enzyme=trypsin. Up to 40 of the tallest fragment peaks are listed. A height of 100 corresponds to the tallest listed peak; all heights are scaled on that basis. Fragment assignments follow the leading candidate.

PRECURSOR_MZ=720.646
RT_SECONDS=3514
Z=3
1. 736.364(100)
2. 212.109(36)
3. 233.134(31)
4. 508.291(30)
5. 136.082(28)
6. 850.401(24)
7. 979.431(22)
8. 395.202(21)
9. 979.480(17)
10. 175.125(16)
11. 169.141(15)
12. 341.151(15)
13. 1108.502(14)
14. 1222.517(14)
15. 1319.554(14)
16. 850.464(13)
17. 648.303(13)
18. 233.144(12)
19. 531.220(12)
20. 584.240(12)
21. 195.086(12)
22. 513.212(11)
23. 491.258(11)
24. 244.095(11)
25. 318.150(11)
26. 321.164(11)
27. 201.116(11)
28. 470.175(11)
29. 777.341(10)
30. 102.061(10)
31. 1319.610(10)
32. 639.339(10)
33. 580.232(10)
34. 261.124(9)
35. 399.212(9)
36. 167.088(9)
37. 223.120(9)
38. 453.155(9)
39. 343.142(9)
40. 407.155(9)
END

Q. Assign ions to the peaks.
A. 736.364 (y6); 233.134 (a2); 508.291 (y4); 850.401 (y7); 395.202 (y3); 979.480 (y8); 175.125 (y1); 341.151 (int. EPN); 1108.502 (y9); 1222.517 (y10); 648.303 (b7-CH4SO); 531.220 (b6-H2O); 491.258 (y4-NH3); 244.095 (int. NE); 318.150 (b3); 321.164 (y2-NH3); 777.341 (b8-CH4SO); 1319.610 (y11); 639.339 (y5); 261.124 (b2); 399.212 (int. PMLG); 343.142 (int. NPM)

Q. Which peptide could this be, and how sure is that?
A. M(ox)LGGSSYEPNEENPMLGYR
Confidence in the match: high, 99%
Could also be: none

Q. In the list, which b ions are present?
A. b2 and b3.

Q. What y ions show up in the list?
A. y1, y3, y4, y5, y6, y7, y8, y9, y10 and y11.

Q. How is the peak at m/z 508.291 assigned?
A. Identity of m/z 508.291: y4 - the last 4 residues (LGYR), charge 1+.

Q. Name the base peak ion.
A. m/z 736.364 corresponds to y6, i.e. the last 6 residues (PMLGYR), charge 1+.